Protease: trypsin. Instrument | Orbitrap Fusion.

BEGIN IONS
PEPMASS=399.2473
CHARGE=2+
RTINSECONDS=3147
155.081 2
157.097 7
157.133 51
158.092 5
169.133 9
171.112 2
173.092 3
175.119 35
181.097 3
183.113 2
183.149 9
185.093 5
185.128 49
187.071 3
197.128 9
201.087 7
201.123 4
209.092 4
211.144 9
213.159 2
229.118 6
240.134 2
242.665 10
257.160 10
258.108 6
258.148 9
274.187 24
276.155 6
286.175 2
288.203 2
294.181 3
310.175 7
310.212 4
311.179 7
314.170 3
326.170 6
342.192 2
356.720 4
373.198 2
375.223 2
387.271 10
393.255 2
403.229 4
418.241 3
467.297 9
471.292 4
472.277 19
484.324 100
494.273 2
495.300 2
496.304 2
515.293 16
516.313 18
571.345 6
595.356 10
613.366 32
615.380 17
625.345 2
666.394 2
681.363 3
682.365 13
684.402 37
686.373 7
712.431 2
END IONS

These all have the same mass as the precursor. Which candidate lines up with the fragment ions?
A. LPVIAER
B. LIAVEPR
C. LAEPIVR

C: LAEPIVR.

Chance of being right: 0.99
Explained peaks:
y4	484.324
a2	157.133
b2	185.128
y6	684.402
y1	175.119
y5	613.366
y2	274.187
y2-NH3	257.160
y3	387.271
y5-H2O	595.356
y4^2	242.665
y4-NH3	467.297
int(PI-CO)	183.149
int(PI)	211.144
int(AE)	201.087
y1-NH3	158.092
int(PIV)	310.212
int(AE-CO)	173.092
b3	314.170
y6-H2O	666.394
int(IV)	213.159
a3	286.175
Probably co-isolated: IDVPVEK (2+), giving b2 229.118, y2 276.155, y3 375.223, y4 472.277, y5 571.345, y6 686.373